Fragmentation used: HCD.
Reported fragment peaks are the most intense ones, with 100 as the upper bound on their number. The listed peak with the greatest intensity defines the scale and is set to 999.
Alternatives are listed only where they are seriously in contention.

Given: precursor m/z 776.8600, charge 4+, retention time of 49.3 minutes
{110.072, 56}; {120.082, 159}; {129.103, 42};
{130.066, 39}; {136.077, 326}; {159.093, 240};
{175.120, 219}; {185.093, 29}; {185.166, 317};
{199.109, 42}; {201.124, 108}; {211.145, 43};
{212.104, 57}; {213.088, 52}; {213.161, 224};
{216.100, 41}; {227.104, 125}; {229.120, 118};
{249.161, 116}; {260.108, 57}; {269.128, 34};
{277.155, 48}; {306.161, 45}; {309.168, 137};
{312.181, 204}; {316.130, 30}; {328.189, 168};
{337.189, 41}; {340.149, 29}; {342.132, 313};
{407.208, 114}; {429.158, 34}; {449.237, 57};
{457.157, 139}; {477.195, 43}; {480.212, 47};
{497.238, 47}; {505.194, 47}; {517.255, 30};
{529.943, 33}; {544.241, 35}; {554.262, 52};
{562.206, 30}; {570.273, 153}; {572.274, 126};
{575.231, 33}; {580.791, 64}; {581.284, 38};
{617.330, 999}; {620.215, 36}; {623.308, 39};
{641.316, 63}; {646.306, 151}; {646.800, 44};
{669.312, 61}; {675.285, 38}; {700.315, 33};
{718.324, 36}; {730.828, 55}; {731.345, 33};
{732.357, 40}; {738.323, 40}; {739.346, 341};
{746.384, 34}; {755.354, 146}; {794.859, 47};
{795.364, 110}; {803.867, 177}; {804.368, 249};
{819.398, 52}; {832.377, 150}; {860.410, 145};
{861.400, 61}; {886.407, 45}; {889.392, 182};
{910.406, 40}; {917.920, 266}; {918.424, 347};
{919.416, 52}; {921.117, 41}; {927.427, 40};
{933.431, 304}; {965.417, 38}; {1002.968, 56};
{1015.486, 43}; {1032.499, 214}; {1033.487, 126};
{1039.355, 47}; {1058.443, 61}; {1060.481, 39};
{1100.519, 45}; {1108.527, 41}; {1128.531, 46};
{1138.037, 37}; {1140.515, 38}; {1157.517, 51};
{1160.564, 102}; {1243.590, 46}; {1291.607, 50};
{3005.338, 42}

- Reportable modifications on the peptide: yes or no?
  None to report.

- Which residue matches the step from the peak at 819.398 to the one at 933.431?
  The gap is 114.033, which matches asparagine (N), residue mass 114.043.

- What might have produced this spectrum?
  {"VLDPEDYGPNGLDIEWMQVNSDPAHHR": 0.90}

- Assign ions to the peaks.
  imm H 110.072; imm Y 136.077; imm W 159.093; y1 175.120; int DP-CO 185.093; a2 185.166; int PE-CO 199.109; int LD-CO 201.124; int PN 212.104; int DP 213.088; b2 213.161; int PE 227.104; int LD 229.120; int MQ 260.108; int GPN 269.128; y5++ 309.168; y2 312.181; int EW 316.130; b3 328.189; int DPE 342.132; y3 449.237; int DPED 457.157; int PNGLD 497.238; int PEDY 505.194; int DIEW 544.241; y10-NH3++ 572.274; int EWMQ 575.231; y10++ 580.791; y5 617.330; a6 641.316; y11++ 646.306; b6 669.312; y12-NH3++ 730.828; y6 732.357; y12++ 739.346; y13-H2O++ 794.859; y13-NH3++ 795.364; y13++ 803.867; y13++ isotope 804.368; y7 819.398; b7 832.377; y14++ 860.410; a8 861.400; b8 889.392; y15++ 917.920; y15++ isotope 918.424; y8 933.431; y17++ 1002.968; y9-NH3 1015.486; y9 1032.499; y19++ 1108.527; y20-NH3++ 1128.531; b11 1157.517; y10 1160.564; y11 1291.607; y26 3005.338

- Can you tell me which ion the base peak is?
  The m/z 617.330 peak is y5, meaning the last 5 residues (PAHHR), charge 1+.

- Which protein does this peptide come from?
  V-set and immunoglobulin domain-containing protein 8 (VSIG8, P0DPA2), residues 47 to 73.

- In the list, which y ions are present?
  y1, y2, y3, y5, y6, y7, y8, y9, y10, y11, y12, y13, y14, y15, y17, y19 and y26.